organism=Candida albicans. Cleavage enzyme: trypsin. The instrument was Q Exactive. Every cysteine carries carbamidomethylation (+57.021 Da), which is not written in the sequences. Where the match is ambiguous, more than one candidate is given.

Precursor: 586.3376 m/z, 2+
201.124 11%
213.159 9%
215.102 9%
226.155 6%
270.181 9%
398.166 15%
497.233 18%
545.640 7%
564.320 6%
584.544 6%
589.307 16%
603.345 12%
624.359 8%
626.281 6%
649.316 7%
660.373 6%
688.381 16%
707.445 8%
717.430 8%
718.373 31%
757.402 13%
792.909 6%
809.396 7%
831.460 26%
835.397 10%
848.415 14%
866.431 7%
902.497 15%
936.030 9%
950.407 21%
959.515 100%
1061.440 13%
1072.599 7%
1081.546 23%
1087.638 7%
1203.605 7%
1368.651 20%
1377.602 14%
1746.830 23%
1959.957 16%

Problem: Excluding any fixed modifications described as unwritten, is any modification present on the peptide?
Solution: None to report.

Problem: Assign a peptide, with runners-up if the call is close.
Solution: VLGALDIEVSR, probability 0.99

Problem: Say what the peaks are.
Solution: y9 959.515; y6 718.373; y7 831.460; y8 902.497; y5 603.345; b2 213.159; b3 270.181; y10 1072.599

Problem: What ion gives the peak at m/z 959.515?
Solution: That's y9 at m/z 959.515, in other words the last 9 residues (GALDIEVSR), charge 1+.

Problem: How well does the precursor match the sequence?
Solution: Calc. m/z 586.3377, error -0.2 ppm.